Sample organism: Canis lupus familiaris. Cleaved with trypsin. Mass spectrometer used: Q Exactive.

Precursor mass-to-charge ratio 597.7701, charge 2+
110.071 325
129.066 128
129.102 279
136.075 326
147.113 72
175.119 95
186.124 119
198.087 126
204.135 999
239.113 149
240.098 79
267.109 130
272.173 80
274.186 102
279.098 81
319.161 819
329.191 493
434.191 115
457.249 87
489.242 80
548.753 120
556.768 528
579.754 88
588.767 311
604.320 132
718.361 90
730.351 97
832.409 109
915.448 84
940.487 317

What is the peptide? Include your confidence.
QSM(ox)NNFQGPR (prob. 99%)

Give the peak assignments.
m/z 175.119: y1
m/z 198.087: b2-H2O
m/z 272.173: y2
m/z 329.191: y3
m/z 457.249: y4
m/z 588.767: parent-H2O++
m/z 604.320: y5
m/z 718.361: y6
m/z 832.409: y7
m/z 915.448: y8-CH4SO

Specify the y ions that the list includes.
y1, y2, y3, y4, y5, y6 and y7.

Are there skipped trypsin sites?
The peptide contains none.